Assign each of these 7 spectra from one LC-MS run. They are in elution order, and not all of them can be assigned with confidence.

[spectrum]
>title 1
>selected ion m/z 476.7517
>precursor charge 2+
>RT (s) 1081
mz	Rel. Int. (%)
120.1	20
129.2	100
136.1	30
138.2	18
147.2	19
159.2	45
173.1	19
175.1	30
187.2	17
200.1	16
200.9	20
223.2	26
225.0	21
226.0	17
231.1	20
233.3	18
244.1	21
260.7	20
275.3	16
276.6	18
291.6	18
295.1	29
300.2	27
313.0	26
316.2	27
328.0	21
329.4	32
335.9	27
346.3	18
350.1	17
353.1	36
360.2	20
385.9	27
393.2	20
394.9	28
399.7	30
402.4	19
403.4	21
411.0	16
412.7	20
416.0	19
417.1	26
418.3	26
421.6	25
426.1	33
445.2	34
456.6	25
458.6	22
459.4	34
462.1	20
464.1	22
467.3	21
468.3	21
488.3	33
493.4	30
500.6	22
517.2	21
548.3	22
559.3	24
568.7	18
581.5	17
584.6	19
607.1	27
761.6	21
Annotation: no assignments
Candidate: no peptide assigned
Neutral mass: 951.489 Da

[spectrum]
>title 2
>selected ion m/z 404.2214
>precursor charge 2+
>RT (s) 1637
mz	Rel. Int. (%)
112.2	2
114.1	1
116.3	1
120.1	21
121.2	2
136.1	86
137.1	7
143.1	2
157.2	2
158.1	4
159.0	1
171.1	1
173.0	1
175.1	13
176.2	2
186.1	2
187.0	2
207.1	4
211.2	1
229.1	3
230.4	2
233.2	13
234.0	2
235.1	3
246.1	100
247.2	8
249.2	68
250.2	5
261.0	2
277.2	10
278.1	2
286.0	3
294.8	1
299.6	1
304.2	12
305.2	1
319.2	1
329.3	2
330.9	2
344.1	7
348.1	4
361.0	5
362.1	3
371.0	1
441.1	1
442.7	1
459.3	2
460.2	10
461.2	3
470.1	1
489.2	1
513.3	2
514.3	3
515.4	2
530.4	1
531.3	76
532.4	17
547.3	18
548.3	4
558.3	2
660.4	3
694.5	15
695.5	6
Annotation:
175.1	y1 +R
246.1	y2 +A
361.0	y3 +D
460.2	y4 +V
531.3	y5 +A
694.5	y6 +Y
277.2	b2 +LY
348.1	b3 +A
158.1	y1-NH3
229.1	y2-NH3
344.1	y3-NH3
513.3	y5-H2O
514.3	y5-NH3
249.2	a2
136.1	immonium Y
461.2	y4 iso1
532.4	y5 iso1
695.5	y6 iso1
Candidate: LYAVDAR
Estimated confidence: fairly confident
Also possible: none
Mods: none; Molecular formula: C36H58N10O11; Neutral mass: 806.428 Da; Residues whose order the peaks leave open: none

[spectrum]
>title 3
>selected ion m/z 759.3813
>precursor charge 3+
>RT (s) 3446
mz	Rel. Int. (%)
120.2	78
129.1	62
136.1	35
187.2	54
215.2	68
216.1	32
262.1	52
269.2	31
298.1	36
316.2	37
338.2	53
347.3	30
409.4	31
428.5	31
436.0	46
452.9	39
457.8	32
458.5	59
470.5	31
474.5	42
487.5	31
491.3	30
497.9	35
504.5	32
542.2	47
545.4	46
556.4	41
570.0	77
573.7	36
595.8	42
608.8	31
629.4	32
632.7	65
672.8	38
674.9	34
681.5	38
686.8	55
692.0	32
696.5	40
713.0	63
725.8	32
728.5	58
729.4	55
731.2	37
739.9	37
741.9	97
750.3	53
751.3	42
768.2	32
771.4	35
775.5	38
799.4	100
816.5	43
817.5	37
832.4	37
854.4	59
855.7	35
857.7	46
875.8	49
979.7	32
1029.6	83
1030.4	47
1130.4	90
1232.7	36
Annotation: no assignments
Candidate: unidentified
Neutral mass: 2275.122 Da

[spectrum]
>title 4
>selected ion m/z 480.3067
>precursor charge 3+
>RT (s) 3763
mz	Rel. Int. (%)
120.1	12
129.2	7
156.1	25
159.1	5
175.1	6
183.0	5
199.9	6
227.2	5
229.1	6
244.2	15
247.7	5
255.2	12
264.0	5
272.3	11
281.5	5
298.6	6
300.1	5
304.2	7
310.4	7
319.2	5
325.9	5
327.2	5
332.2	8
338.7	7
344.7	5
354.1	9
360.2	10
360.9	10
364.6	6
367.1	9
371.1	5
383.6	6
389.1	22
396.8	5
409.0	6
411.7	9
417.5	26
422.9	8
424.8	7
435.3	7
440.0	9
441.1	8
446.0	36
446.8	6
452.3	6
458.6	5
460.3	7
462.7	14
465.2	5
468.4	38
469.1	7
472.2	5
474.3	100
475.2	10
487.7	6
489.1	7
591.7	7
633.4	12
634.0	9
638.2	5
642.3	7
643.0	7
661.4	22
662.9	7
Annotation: no assignments
Candidate: unassigned
Neutral mass: 1437.898 Da

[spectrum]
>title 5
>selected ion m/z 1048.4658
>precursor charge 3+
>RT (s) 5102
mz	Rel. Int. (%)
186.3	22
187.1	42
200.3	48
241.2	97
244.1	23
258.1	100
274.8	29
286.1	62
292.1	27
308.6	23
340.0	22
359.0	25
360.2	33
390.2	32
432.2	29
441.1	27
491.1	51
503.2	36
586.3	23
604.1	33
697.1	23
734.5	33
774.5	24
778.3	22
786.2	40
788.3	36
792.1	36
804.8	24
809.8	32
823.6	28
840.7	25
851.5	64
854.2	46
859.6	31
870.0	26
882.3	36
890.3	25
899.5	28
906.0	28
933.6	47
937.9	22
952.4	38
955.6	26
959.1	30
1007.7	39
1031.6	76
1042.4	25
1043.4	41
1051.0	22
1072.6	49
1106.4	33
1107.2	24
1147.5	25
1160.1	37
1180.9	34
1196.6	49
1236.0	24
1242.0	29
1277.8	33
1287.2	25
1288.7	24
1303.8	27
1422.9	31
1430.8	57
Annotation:
390.2	y3 +DQK
491.1	y4 +T
604.1	y5 +L
1277.8	y11
697.1	y12^2 +D
778.3	y13^2 +Y
1051.0	y17^2
286.1	b2 +WV
1043.4	b8
933.6	b14^2
586.3	y5-H2O
258.1	a2
Candidate: WVYQMTPHDEWDYDGINEM[Oxidation]ILTDQK
Estimated confidence: fairly confident
Also possible: none
Mods: oxidation on M19; Molecular formula: C140H199N33O46S2; Neutral mass: 3142.376 Da; Residues whose order the peaks leave open: W1-V2, Y3-H8, D9-D12, G15-I20, D23-K25

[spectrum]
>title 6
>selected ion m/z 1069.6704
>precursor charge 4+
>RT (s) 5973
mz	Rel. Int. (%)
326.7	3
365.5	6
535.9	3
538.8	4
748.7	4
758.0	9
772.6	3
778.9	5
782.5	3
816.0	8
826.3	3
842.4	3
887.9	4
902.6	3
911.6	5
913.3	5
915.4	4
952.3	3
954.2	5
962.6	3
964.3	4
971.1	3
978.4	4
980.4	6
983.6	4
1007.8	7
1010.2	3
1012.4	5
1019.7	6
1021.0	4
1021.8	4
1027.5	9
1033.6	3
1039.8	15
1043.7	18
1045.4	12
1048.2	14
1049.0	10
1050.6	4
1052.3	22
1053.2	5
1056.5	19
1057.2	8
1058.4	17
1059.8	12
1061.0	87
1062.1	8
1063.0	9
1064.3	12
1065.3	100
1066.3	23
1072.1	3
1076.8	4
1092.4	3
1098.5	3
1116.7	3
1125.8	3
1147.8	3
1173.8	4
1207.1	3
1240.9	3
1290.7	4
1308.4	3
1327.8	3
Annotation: no assignments
Candidate: unknown
Neutral mass: 4274.652 Da

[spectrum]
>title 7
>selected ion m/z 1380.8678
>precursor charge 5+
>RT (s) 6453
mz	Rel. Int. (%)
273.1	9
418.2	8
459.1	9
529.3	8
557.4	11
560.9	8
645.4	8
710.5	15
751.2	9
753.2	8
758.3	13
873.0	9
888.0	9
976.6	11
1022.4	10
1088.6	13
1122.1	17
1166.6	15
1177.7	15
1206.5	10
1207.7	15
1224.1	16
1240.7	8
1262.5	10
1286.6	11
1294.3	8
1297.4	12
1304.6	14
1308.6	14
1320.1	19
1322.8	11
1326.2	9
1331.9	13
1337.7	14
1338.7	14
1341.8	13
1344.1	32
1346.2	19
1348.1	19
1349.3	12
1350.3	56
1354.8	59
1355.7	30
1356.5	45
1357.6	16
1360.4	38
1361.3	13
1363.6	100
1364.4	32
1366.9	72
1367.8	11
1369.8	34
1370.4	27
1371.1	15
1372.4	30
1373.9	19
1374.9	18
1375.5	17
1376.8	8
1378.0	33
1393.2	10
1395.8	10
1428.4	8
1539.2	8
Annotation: no assignments
Candidate: unknown
Neutral mass: 6899.303 Da

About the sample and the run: The specimen is from Methylorubrum extorquens PA1. Digestion of the proteins employed trypsin. Instrument = Orbitrap Fusion; fragmentation = HCD. Expect fragment mass errors of up to 0.5 m/z.